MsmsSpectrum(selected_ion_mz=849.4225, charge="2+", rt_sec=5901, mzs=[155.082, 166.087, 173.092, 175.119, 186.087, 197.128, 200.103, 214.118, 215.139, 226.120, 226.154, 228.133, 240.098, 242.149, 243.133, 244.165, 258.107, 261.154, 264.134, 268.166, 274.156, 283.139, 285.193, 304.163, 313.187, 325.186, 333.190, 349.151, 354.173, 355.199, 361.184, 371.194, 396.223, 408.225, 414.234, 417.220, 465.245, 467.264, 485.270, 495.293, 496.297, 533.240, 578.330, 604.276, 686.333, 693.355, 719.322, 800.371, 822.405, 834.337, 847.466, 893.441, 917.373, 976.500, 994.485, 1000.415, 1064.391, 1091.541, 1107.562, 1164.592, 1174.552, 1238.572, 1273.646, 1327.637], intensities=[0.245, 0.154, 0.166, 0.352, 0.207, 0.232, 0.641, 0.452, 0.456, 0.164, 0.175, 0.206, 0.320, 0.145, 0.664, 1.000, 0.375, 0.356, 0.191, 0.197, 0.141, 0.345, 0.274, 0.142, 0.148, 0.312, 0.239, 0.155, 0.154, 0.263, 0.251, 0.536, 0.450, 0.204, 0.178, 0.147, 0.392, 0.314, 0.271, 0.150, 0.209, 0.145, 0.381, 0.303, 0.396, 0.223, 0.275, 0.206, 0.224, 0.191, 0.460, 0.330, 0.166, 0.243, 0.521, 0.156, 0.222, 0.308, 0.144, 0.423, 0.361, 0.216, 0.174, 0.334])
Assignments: {"y3": 261.154, "y4": 408.225, "y5": 465.245, "y6": 578.330, "y7": 693.355, "y8": 822.405, "y9": 893.441, "y10": 994.485, "y11": 1107.562, "y12": 1164.592, "y13": 1327.637, "b2": 243.133, "b3": 371.194, "b3-NH3": 354.173, "a2": 215.139, "int(QYG)": 349.151}
Candidate: IEQYGLTAEDLGFGGK
Match confidence: confident
Theoretical neutral mass: 1696.8308 Da
Intensity explained: 30%
Backbone bonds with an ion: 12 of 15
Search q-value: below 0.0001
Source protein: Histone-like nucleoid-structuring protein HNS-like: transcriptional regulator (stpA, Q1LH27)
Taxon: Cupriavidus metallidurans
Order not shown by the fragments: I1-E2, G14-K16

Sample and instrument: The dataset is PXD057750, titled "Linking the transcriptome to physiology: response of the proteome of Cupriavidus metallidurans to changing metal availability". Taxonomy: Cupriavidus metallidurans CH34. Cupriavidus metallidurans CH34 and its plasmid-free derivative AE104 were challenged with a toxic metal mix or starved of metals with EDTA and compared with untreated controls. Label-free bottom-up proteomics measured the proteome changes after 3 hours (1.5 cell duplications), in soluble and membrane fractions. The sample: medium: Tris-buffered mineral salt medium with sodium gluconate. The digest was prepared with trypsin. Note that the data were acquired on Orbitrap Exploris 480 with HCD fragmentation.